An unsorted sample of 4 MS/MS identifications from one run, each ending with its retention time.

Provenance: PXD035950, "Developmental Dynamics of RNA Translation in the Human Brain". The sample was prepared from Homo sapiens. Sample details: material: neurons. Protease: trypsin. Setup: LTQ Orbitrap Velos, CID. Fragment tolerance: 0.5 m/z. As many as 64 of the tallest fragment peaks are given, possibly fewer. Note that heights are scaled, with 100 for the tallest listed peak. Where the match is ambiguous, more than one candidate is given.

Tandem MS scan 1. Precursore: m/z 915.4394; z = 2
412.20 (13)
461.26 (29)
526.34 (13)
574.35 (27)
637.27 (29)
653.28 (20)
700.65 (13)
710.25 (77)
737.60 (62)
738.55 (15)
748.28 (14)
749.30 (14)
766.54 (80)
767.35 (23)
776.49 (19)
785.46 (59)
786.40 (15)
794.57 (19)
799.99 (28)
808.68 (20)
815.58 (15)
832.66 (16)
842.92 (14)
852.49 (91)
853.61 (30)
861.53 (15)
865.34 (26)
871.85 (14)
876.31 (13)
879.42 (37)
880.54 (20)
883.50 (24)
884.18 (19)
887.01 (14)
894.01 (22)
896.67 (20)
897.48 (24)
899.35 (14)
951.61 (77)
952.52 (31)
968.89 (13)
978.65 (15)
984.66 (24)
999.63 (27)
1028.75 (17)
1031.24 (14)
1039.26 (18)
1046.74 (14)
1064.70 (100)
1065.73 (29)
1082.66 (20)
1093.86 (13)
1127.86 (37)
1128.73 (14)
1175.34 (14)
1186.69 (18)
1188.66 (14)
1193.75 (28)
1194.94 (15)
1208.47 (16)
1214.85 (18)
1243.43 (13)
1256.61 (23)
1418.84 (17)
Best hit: LM(+15.99)C(+47.98)PQEIVDYIADKK
Reliability: 90%
Explained peaks: 412.20 b3, 461.26 y4, 574.35 y5, 637.27 b5, 710.25 y12²⁺, 737.60 y6, 738.55 y6 isotope, 748.28 b6-H2O, 766.54 b6, 767.35 b6 isotope, 785.46 y13²⁺, 852.49 y7, 853.61 y7 isotope, 861.53 b7-H2O, 879.42 b7, 880.54 b7 isotope, 951.61 y8, 952.52 y8 isotope, 978.65 b8, 1064.70 y9, 1065.73 y9 isotope, 1193.75 y10, 1194.94 y10 isotope, 1256.61 b10, 1418.84 y12
RT (min): 93.4

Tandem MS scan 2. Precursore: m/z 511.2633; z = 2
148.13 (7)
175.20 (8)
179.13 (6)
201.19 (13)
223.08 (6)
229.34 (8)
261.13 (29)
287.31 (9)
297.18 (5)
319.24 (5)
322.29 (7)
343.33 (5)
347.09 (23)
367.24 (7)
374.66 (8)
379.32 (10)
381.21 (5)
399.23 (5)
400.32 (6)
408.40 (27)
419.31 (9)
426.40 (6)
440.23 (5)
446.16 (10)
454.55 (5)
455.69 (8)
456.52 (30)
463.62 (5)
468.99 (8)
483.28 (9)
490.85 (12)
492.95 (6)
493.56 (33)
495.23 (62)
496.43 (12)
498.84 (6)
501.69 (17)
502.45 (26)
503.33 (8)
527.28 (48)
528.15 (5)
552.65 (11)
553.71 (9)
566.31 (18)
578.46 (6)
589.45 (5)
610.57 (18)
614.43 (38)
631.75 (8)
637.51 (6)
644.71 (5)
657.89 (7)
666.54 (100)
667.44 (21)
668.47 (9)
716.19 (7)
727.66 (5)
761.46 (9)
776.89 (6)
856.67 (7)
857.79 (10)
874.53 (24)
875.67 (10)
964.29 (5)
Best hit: DINLASFIE
Reliability: 99%
Explained peaks: 148.13 y1, 201.19 a2, 229.34 b2, 261.13 y2, 343.33 b3, 408.40 y3, 456.52 b4, 495.23 y4, 496.43 y4 isotope, 502.45 precursor-H2O²⁺, 527.28 b5, 528.15 b5 isotope, 566.31 y5, 614.43 b6, 761.46 b7, 874.53 b8, 875.67 b8 isotope
RT (min): 102.6

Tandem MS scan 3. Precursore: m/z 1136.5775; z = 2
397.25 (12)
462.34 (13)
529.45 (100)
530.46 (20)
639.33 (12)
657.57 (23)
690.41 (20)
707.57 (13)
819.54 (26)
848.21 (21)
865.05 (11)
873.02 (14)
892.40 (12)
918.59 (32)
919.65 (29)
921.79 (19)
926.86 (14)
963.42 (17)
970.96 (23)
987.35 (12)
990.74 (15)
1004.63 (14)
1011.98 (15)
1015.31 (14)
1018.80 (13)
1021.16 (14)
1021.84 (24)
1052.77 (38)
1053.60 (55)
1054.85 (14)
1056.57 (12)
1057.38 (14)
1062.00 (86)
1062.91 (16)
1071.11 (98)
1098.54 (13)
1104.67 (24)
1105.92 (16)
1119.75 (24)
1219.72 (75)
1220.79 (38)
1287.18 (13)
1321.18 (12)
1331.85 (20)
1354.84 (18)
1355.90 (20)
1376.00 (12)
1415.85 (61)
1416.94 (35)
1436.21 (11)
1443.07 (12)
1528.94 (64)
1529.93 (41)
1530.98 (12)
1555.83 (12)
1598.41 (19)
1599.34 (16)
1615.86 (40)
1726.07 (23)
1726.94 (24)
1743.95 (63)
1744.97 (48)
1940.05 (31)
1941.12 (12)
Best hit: LYHLYEVGEDPVLSQPVTVN
Reliability: 99%
Explained peaks: 529.45 y5, 530.46 y5 isotope, 657.57 y6, 690.41 b5, 819.54 b6, 918.59 b7, 1021.16 b18²⁺, 1053.60 y10, 1104.67 b9, 1219.72 b10, 1220.79 b10 isotope, 1354.84 y13, 1415.85 b12, 1416.94 b12 isotope, 1528.94 b13, 1529.93 b13 isotope, 1615.86 b14, 1726.07 b15-H2O, 1743.95 b15, 1744.97 b15 isotope, 1940.05 b17, 1941.12 b17 isotope
RT (min): 88.8

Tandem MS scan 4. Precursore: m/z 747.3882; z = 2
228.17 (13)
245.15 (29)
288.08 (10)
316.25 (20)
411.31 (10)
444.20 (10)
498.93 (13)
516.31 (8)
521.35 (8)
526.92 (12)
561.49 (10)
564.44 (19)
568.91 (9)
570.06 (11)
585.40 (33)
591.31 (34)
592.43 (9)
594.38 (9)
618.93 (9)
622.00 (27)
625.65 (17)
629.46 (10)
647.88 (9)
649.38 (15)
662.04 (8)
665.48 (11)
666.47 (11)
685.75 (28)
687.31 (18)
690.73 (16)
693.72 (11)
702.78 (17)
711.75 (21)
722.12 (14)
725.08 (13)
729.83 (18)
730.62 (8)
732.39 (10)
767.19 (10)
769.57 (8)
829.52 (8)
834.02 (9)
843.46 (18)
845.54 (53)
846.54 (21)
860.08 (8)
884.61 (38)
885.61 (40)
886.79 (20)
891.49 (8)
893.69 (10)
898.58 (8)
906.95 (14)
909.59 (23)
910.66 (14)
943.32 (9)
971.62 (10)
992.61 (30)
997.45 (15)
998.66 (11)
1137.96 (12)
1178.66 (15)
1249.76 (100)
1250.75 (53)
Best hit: KEDLVFIFWAPE
Reliability: 99%
Explained peaks: 245.15 y2, 316.25 y3, 585.40 b5, 649.38 y5, 732.39 b6, 845.54 b7, 846.54 b7 isotope, 891.49 y7-H2O, 909.59 y7, 910.66 y7 isotope, 992.61 b8, 1178.66 b9, 1249.76 b10, 1250.75 b10 isotope
RT (min): 113.8